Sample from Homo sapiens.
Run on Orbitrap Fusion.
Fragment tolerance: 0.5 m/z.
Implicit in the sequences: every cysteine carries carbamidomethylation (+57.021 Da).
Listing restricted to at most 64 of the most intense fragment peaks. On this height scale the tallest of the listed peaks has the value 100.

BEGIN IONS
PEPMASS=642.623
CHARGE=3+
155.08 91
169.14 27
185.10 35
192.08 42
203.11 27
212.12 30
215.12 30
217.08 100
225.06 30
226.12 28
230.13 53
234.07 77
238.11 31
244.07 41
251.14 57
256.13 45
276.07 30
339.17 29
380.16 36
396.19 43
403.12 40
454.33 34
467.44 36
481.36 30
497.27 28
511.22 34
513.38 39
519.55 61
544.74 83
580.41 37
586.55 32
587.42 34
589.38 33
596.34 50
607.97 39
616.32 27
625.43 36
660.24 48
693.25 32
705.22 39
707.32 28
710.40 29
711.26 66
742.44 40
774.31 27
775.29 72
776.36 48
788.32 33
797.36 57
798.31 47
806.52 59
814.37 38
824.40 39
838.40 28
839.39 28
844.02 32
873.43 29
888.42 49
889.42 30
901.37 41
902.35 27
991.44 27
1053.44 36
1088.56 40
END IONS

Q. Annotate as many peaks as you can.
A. y(1)+ +K(+8.01) 155.08, y(2)+ +T 256.13, y(3)+ +M(+15.99) 403.12, y(5)+ +AD 589.38, y(6)+ +A 660.24, y(7)+ +D 775.29, y(8)+ +L 888.42, y(9)++ +H 513.38, y(13)++ 774.31, y(14)++ +E 838.40, b(2)+ +NK(+8.01) 251.14, b(3)+ +E 380.16, b(7)+ 901.37, b(8)++ +H 519.55, y(12)-H2O++ 707.32, a(7)+ 873.43, y(8)+ isotope 889.42, b(7)+ isotope 902.35

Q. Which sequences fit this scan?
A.
1) NK(+8.01)EDQYDHLDAADM(+15.99)TK(+8.01) (confidence 0.99)

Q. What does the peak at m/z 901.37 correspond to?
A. That peak, m/z 901.37, is b(7)+: the first 7 residues (NKEDQYD), charge 1+.

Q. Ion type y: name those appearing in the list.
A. y1, y2, y3, y5, y6, y7, y8, y9, y13 and y14.

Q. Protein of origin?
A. Heat shock 70 kDa protein 4 (HSPA4, P34932), residues 718 to 733.